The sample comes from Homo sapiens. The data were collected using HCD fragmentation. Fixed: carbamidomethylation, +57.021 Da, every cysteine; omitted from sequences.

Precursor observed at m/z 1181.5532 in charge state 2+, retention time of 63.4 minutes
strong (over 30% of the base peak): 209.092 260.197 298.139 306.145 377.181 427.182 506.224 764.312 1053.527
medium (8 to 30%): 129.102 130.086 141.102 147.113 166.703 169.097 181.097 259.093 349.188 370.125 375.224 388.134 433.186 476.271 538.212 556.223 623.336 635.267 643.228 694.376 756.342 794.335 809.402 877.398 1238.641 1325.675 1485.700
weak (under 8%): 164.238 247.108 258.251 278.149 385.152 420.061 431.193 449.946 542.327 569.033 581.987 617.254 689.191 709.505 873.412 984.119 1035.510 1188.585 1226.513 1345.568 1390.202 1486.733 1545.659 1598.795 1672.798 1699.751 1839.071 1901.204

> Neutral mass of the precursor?
M = (m/z − 1.00728) × 2 = 2361.092 Da.

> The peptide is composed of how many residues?
It contains 21 residues.

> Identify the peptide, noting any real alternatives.
[-17.0265]-QPPAEEELCSGKPFDAFTDLK [very strong, 99%]

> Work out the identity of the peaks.
  147.113 y1
  260.197 y2
  375.224 y3
  476.271 y4
  623.336 y5
  694.376 y6
  809.402 y7
  1053.527 y9
  1238.641 y11
  1325.675 y12
  1485.700 y13
  1598.795 y14
  209.092 b2
  306.145 b3
  377.181 b4
  506.224 b5
  635.267 b6
  764.312 b7
  877.398 b8
  129.102 y1-H2O
  130.086 y1-NH3
  1035.510 y9-H2O
  617.254 b6-H2O
  181.097 a2
  278.149 a3
  349.188 a4
  141.102 int PA-CO
  169.097 int PA
  259.093 int EE
  298.139 int PAE
  370.125 int EEE-H2O
  388.134 int EEE
  427.182 int PAEE
  431.193 int PFDA
  433.186 int CSGK
  556.223 int PAEEE